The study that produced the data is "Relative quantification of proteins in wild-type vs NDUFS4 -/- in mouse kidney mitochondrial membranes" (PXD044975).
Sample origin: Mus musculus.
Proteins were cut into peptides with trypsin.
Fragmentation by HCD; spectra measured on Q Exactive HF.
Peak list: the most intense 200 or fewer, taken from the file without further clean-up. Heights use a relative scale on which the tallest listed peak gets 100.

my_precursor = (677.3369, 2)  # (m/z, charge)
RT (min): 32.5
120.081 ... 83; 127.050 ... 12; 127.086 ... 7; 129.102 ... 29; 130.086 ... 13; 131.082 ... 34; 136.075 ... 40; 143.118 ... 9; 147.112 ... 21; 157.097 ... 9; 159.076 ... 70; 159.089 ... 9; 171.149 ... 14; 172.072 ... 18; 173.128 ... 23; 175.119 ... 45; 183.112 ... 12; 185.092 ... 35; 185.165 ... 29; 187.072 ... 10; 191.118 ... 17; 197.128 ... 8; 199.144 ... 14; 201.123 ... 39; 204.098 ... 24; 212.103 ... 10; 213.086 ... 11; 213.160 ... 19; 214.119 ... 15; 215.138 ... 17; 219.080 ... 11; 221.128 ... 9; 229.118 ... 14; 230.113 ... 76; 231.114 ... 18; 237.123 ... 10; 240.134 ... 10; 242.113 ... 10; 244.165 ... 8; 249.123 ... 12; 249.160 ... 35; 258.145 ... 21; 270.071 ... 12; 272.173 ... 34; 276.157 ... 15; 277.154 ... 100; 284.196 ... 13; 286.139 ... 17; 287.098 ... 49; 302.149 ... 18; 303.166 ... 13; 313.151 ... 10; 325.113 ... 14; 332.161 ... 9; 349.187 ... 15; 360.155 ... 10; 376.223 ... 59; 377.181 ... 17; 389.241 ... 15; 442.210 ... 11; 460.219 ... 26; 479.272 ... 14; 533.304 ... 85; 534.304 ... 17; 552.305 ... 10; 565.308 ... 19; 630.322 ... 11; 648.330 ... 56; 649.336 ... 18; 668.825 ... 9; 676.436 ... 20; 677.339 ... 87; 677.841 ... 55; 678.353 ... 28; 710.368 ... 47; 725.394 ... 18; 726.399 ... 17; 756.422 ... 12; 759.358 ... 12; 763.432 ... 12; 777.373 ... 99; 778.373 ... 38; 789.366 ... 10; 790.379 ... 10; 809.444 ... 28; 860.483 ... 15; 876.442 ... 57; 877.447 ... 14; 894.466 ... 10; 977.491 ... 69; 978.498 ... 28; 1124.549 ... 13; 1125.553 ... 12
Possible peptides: {"SAAFTVEN[+0.9840]GSTIR": "confident"}
Modifications: deamidation on N8
Calculated monoisotopic mass: 1352.6572 Da
Error: +1.5 ppm
Bonds covered: 8 of 12
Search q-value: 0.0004
Source protein: Kynurenine/alpha-aminoadipate aminotransferase, mitochondrial (Aadat, Q9WVM8)
Protein's organism: Mus musculus
Measured neutral mass: 1352.659 Da
Identified fragments: 175.12 [y1] | 533.30 [y5] | 648.33 [y6] | 777.37 [y7] | 876.44 [y8] | 977.49 [y9] | 1124.55 [y10] | 159.08 [b2] | 230.11 [b3] | 377.18 [b4] | 630.32 [y6-H2O] | 759.36 [y7-H2O] | 212.10 [b3-H2O] | 460.22 [b5-H2O] | 131.08 [a2] | 349.19 [a4] | 668.83 [prec-NH3²⁺] | 677.34 [prec²⁺] | 120.08 [immonium F] | 534.30 [y5 iso1] | 649.34 [y6 iso1] | 677.84 [prec²⁺ iso1] | 778.37 [y7 iso1] | 877.45 [y8 iso1] | 978.50 [y9 iso1] | 1125.55 [y10 iso1]